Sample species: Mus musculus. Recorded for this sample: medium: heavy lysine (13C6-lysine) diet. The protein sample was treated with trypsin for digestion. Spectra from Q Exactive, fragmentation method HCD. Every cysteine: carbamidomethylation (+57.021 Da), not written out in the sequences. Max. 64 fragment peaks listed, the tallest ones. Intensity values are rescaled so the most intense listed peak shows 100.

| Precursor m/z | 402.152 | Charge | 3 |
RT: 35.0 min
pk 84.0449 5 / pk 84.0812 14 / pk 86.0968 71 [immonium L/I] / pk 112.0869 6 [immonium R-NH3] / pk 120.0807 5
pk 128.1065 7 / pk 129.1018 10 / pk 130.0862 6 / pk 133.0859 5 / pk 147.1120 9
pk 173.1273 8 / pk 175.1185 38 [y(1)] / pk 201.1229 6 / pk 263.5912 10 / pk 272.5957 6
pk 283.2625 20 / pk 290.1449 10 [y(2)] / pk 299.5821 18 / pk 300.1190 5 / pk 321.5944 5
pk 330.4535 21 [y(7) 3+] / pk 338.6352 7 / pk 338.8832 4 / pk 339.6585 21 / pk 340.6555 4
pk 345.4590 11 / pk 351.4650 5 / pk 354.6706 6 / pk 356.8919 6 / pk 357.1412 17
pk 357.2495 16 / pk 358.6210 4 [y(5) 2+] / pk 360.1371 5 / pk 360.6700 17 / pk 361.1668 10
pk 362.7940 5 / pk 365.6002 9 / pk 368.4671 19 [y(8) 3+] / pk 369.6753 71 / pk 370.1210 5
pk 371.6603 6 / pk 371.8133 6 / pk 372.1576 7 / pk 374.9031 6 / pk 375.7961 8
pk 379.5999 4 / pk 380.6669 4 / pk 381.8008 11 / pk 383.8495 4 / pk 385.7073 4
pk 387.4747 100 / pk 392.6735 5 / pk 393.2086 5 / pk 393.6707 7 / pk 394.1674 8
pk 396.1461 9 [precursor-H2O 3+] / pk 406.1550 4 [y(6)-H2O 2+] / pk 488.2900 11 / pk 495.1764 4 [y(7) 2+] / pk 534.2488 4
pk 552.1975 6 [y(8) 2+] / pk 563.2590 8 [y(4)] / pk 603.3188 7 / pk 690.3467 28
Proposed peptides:
1. TNCLDCLDR, carrying a calcium ion in place of two protons (+37.947 Da) at an undetermined site (75%)